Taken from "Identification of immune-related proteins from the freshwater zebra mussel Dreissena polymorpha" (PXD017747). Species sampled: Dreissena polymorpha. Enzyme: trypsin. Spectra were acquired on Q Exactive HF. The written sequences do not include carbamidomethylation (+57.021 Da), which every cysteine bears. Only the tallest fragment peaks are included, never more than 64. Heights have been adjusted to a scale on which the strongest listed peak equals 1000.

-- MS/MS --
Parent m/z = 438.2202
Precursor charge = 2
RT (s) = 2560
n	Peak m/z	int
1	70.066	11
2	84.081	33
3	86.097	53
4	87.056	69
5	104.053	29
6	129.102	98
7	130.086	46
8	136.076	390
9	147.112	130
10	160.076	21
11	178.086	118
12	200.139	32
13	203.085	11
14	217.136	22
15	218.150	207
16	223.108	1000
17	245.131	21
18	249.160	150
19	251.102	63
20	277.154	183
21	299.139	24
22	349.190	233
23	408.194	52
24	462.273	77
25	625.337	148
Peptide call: SYYIMAK [99%]
Modifications: none
Molecular formula: C41H62N8O11S
Error: -0.0 ppm
Intensity explained: 92%
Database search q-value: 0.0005
Order not fixed by the main ion series: S1-Y2
Peak assignments:
147.112,y(1)
218.150,y(2)
349.190,y(3)
462.273,y(4)
625.337,y(5)
251.102,b(2)
129.102,y(1)-H2O
130.086,y(1)-NH3
200.139,y(2)-H2O
223.108,a(2)
203.085,int MA
217.136,int IM-CO
245.131,int IM
249.160,int YI-CO
277.154,int YI
408.194,int YIM
84.081,imm(K-NH3)
86.097,imm(L/I)
104.053,imm(M)
136.076,imm(Y)